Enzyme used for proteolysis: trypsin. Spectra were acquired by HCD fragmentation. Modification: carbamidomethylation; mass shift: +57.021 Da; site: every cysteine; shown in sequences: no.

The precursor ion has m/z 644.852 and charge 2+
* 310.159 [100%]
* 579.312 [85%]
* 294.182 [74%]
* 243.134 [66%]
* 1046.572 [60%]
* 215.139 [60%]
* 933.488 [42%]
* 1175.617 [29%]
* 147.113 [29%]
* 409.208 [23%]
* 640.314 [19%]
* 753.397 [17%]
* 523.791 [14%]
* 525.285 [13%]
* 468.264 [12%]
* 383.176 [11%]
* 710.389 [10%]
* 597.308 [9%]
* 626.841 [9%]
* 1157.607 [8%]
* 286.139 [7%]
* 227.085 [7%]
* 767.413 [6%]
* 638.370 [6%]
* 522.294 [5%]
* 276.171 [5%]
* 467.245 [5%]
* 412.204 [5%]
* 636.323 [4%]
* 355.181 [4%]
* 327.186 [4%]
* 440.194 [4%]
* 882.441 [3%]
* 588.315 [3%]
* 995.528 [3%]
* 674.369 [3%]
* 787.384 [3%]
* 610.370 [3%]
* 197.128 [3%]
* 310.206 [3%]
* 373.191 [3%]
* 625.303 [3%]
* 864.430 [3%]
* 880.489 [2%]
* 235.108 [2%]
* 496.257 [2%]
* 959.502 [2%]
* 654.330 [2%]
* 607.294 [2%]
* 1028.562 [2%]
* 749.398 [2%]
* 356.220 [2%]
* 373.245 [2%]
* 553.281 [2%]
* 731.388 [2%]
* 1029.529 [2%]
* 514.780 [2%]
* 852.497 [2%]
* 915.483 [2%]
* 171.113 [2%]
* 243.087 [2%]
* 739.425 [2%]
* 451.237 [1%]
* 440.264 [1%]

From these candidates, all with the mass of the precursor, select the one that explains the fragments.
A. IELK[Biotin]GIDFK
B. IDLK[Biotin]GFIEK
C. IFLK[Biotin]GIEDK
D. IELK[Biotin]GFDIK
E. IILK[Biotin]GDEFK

Best fit: A
b and y ions with a match: 17 for A, 4 for B, 5 for C, 13 for D and 5 for E.

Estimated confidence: 0.90
Peak labels: 147.113: y1 | 171.113: internal GI | 215.139: a2 | 243.134: b2 | 276.171: y2-H2O | 286.139: internal GID | 294.182: y2 | 356.220: b3 | 409.208: y3 | 412.204: internal K[Biotin]G | 467.245: y6^2+ | 468.264: internal LK[Biotin] | 514.780: y7-H2O^2+ | 522.294: y4 | 523.791: y7^2+ | 525.285: internal LK[Biotin]G | 579.312: y5 | 588.315: y8^2+ | 597.308: internal ELK[Biotin] | 638.370: internal LK[Biotin]GI | 640.314: internal K[Biotin]GID | 654.330: internal ELK[Biotin]G | 710.389: b4 | 749.398: b5-H2O | 767.413: b5 | 852.497: a6 | 880.489: b6 | 915.483: y6-H2O | 933.488: y6 | 995.528: b7 | 1028.562: y7-H2O | 1046.572: y7 | 1157.607: y8-H2O | 1175.617: y8